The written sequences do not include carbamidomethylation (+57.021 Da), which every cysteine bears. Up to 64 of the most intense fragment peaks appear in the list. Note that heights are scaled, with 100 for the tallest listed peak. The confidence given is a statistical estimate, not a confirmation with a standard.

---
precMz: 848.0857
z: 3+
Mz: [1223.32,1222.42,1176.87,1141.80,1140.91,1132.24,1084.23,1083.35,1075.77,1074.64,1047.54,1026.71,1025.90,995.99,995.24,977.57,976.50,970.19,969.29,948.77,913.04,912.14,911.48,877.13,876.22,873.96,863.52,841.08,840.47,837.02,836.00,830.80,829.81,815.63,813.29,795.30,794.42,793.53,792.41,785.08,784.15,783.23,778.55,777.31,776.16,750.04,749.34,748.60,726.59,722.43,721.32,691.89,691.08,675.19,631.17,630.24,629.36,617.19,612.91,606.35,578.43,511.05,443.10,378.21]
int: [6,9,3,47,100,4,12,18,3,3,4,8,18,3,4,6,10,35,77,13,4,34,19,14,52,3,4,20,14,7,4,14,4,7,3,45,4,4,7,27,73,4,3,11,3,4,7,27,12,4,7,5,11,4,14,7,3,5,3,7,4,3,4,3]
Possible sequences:
  VYDDLDAALADLQYVYAASGRPR	secure, 99%
Modified residues: none; Calculated monoisotopic mass: 2541.2500 Da; Intensity explained: 52%; Protein match: tRNA/rRNA methyltransferase SpoU type domain-containing protein (CHLRE_07g352300v5, A0A2K3DLD9); Protein's organism: Chlamydomonas reinhardtii; Neutral mass: 2541.235 Da; Order not fixed by the main ion series: L9-A10, L12-R23
Annotation: 378.21: b3 | 606.35: b5 | 691.08: y12^2 | 721.32: b6 | 722.43: b6+i | 748.60: y13^2 | 784.15: y14^2 or b14^2 | 792.41: b7 | 793.53: b7+i | 840.47: y15^2 | 863.52: b8 | 876.22: y16^2 | 911.48: y17^2 | 969.29: y18^2 | 976.50: y9 or b9 | 1025.90: y19^2 | 1047.54: b10 | 1083.35: y20^2 | 1140.91: y21^2 | 1222.42: y22^2

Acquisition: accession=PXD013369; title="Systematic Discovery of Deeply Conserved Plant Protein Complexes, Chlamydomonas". Derived from Chlamydomonas reinhardtii. Conditions of this sample: run type: fraction series; strain: UTEX 2337 (cell wall-less); material: whole cells; extract: nuclear extract (CelLytic PN kit); method: size exclusion fractionation (BioSep-SEC-s4000), Orbitrap Fusion; fraction: 34. Protease: trypsin. Fragments were measured at unit resolution, so match them within 0.5 m/z.